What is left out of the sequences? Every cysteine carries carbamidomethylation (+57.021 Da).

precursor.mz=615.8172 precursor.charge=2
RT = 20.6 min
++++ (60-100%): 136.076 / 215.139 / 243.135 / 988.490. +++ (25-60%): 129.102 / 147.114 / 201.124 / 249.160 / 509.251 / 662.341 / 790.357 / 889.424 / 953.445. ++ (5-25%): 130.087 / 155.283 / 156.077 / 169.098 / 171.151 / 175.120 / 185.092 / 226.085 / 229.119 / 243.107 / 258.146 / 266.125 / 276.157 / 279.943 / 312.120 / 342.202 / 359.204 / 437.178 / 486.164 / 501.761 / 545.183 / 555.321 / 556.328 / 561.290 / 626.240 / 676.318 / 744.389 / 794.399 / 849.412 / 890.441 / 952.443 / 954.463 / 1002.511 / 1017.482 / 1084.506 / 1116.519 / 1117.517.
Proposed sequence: IEVVNDGEEVK (firm)
Calculated monoisotopic mass: 1229.6139 Da | Mass error: +4.8 ppm | Cleavages seen: 7 of 10 | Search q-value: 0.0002 | Observed mass: 1229.620 Da | Stretches of unproven order: G7-V10
Annotated peaks:
129.102,y1-H2O
130.087,y1-NH3
147.114,y1
215.139,a2
243.135,b2
342.202,b3
555.321,b5
561.290,y5
676.318,y6
790.357,y7
889.424,y8
988.490,y9
1084.506,b10
1117.517,y10

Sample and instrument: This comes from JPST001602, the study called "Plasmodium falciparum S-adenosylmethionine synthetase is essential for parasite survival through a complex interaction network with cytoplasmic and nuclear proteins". Proteins were proteolysed with trypsin. Ion dissociation was performed by HCD.